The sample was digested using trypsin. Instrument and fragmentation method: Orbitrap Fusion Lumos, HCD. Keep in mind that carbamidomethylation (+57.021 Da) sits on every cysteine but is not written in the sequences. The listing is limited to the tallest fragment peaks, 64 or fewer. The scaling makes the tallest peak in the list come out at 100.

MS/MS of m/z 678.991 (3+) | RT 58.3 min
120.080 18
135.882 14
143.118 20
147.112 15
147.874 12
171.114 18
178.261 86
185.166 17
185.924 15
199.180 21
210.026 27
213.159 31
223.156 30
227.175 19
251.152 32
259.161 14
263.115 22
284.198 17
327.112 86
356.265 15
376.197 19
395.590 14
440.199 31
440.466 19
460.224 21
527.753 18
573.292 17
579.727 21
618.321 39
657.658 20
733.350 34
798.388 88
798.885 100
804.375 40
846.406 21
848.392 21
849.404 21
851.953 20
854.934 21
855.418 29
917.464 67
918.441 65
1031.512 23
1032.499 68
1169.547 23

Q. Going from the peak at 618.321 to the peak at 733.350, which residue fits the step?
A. Here the gap is 115.029, a match for aspartate (D) with its residue mass of 115.027.

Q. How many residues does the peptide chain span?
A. It has 17 residues.

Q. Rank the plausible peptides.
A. [Acetyl]-M[Oxidation]HLPESLHDLADNETVR
Confidence: near certain

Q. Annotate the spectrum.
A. b2-64 (263.115), b2 (327.112), b3-64 (376.197), b3 (440.199), y5 (618.321), precursor-64^3 (657.658), y6 (733.350), y14^2 (798.388), y14^2 isotope (798.885), y7 (804.375), y15-17^2 (846.406), b7-18 (848.392), y15^2 (854.934), y8 (917.464), y9 (1032.499), y10 (1169.547)

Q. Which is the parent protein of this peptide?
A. Synaptogyrin-4 (Syngr4, Q9Z1L2), residues 1 to 17.